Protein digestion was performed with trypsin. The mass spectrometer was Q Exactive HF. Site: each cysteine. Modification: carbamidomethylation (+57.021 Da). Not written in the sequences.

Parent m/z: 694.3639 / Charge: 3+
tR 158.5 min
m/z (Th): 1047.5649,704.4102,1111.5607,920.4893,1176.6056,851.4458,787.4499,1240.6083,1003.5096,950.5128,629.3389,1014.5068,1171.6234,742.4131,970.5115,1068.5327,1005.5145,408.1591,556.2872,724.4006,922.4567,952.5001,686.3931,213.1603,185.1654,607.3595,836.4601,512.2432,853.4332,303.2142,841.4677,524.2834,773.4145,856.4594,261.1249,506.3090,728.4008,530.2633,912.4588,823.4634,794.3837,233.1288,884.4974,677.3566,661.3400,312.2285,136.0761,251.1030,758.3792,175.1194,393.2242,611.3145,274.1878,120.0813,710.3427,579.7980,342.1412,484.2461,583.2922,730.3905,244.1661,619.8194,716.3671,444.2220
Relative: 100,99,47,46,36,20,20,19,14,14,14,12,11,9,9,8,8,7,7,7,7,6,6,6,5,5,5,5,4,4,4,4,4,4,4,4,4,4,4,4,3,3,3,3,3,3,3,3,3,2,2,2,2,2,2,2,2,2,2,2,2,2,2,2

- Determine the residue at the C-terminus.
  R = arginine.

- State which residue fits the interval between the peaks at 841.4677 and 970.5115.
  With a residue mass of 129.0426, glutamate (E) matches the gap of 129.0438.

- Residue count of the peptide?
  Residue count: 19.

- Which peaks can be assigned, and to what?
  120.08 F immonium, 136.08 Y immonium, 175.12 y1, 185.17 a2, 213.16 b2, 233.13 internal PY-CO, 261.12 internal PY, 312.23 b3, 393.22 y3, 408.16 internal PYM[Oxidation], 506.31 y4, 524.28 y9-CH4SO(2+), 556.29 y9(2+), 607.36 y5, 661.34 y11-H2O(2+), 686.39 y6-H2O, 704.41 y6, 724.40 b8-H2O, 742.41 b8, 787.45 y7-CH4SO, 823.46 b9-H2O, 841.47 b9, 851.45 y7, 950.51 y8-CH4SO, 952.50 b10-H2O, 970.51 b10, 1014.51 y8, 1047.56 y9-CH4SO, 1111.56 y9, 1176.61 y10-CH4SO, 1240.61 y10

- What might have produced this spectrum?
  1) LVVASGNTVEPYM[Oxidation]PTLFAR: 99%

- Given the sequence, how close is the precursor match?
  We calculate m/z 694.3627, so the error is +1.7 ppm.

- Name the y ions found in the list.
  y1, y3, y4, y5, y6, y7, y8, y9 and y10.